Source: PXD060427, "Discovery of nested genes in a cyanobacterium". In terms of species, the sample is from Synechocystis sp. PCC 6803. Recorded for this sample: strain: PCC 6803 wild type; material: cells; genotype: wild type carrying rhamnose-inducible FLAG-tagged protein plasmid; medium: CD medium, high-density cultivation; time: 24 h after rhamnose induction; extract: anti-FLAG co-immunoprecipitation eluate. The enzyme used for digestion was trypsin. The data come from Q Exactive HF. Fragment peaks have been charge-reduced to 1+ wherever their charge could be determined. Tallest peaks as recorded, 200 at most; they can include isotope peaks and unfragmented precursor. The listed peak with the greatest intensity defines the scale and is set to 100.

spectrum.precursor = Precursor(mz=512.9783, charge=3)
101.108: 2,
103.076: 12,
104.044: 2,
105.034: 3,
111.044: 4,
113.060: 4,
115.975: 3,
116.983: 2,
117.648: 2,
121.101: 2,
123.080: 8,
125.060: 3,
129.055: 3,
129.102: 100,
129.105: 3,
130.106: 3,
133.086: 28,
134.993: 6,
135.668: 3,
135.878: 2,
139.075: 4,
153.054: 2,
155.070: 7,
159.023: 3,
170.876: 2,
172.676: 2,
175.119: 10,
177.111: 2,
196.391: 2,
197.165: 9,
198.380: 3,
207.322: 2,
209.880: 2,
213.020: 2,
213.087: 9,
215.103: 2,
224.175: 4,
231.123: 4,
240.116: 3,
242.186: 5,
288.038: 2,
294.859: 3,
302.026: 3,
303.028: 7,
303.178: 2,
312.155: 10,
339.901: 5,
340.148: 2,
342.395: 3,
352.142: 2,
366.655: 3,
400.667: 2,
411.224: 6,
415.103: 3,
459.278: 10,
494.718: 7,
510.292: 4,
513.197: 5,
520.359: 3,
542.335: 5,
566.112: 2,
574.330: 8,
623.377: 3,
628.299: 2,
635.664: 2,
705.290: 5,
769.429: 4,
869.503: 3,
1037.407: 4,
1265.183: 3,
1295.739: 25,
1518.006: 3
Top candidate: KLPDVVVIVDQRR
ID confidence: fairly confident, 90%
Formula: C68H121N21O19
Matched intensity: 15%
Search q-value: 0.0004
Protein: Small ribosomal subunit protein uS2 (rpsB, P74071)
Protein's organism: Synechocystis sp.
Matched peaks:
* 101.108 = a1
* 175.119 = y1
* 224.175 = b2-H2O
* 242.186 = b2
* 459.278 = y3
* 542.335 = y9++
* 769.429 = y6-NH3
* 1295.739 = y11